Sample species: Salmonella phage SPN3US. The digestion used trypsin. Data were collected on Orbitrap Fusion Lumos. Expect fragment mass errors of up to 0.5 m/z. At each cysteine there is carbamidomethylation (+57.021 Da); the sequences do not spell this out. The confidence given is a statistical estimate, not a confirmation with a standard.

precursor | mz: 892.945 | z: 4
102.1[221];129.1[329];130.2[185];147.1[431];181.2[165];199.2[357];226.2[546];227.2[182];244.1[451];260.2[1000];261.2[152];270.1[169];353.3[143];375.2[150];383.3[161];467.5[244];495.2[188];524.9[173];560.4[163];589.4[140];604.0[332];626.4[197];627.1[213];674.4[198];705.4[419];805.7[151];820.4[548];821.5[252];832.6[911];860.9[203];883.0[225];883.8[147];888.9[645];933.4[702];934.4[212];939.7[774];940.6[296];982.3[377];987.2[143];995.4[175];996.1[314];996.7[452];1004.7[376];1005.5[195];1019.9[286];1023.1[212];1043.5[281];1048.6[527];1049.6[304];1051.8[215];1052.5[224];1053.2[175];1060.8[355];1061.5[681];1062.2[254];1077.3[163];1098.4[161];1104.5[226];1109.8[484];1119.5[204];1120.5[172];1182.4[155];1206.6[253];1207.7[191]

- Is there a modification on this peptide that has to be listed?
  No, nothing to report.

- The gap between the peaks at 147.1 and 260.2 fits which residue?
  The gap amounts to 113.1; the matching residue is leucine or isoleucine (L/I) at residue mass 113.1.

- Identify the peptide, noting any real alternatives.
  ENPTALFHQVCGDRPATLLLESADIDSKDDLK (confidence 99%)

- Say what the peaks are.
  y(2) (260.2), y(8) (933.4), b(19)^2 (1061.5), y(7) (820.4), b(2)-H2O (226.2), y(9) (1048.6), b(2) (244.1), y(1) (147.1), y(6) (705.4), b(18)^2 (1004.7), y(11)^2 (604.0), y(1)-H2O (129.1), y(9) M+1 (1049.6), y(28)^3 (1043.5), y(11) (1206.6), y(7) M+1 (821.5), y(8)^2 (467.5), a(1) (102.1), y(8) M+1 (934.4), y(10) (1119.5), b(6) (626.4), y(11) M+1 (1207.7), b(5)-H2O (495.2), y(9)^2 (524.9), y(10) M+1 (1120.5), y(10)^2 or b(10)-H2O^2 (560.4), b(21)^2 (1182.4), y(3) (375.2), y(6)^2 (353.3)